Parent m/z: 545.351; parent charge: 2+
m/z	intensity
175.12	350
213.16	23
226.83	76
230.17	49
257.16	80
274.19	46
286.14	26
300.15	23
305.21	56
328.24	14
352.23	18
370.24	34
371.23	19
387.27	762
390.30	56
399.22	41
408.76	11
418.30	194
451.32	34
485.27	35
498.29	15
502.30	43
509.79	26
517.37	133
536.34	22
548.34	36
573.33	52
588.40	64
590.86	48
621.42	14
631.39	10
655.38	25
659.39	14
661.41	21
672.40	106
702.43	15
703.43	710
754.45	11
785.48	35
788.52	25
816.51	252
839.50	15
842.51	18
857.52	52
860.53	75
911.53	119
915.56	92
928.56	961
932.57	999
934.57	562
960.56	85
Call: [TMTpro]-LVADLVR [very high]
Modified residues: a TMTpro tag on the N-terminus; Molecular formula: C43[13C]7H89N11[15N]2O13; Share of listed intensity explained: 48%; Bonds covered: 6 of 6; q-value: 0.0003; Protein: Large ribosomal subunit protein uL22 (rplV, Q6MJ19); Taxon: Bdellovibrio bacteriovorus; Neutral mass: 1088.687 Da; Stretches of unproven order: none
Identified fragments: 175.12 is y1 +R, 274.19 is y2 +V, 387.27 is y3 +L, 502.30 is y4 +D, 573.33 is y5 +A, 672.40 is y6 +V, 418.30 is b1 +[TMTpro]-L, 517.37 is b2 +V, 588.40 is b3 +A, 703.43 is b4 +D, 816.51 is b5 +L, 257.16 is y2-NH3, 370.24 is y3-NH3, 485.27 is y4-NH3, 655.38 is y6-NH3, 390.30 is a1, 788.52 is a5, 536.34 is p-H2O(2+), 213.16 is int LV, 286.14 is int VAD, 300.15 is int ADL, 399.22 is int VADL, 305.21 is tag ion

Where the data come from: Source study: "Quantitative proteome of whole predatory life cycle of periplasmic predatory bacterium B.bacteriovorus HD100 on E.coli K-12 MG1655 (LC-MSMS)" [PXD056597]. The origin of the sample is Bdellovibrio bacteriovorus HD100. The sample: strain: HD100 and K-12 MG1655; material: cell pellet; genotype: wild type; medium: Ca/HEPES buffer. Enzyme: trypsin. Data were collected on Orbitrap Fusion Lumos.